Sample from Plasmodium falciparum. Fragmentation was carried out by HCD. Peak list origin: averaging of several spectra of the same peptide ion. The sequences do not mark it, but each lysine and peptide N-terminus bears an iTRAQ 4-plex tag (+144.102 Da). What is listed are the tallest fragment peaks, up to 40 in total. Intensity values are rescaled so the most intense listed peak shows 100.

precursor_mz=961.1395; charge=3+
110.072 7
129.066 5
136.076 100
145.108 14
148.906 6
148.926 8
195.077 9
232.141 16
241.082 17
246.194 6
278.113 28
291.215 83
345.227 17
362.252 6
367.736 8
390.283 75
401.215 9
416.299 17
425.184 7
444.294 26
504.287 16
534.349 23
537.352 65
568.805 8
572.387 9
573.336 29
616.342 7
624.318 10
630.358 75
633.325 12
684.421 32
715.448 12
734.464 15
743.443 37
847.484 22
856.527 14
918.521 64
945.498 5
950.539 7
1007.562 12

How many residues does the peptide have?
Residues: 23.

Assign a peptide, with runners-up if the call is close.
SIVEGIIEEEEEDEEGSESISKR 99%

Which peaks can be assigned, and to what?
534.349 y3 | 734.464 y5 | 367.736 y5++ | 950.539 y7 | 1007.562 y8 | 504.287 y8++ | 568.805 y9++ | 633.325 y10++ | 232.141 b1 | 345.227 b2 | 444.294 b3 | 573.336 b4 | 630.358 b5 | 743.443 b6 | 856.527 b7 | 624.318 y10-H2O++ | 416.299 a3 | 715.448 a6 | 145.108 cleaved tag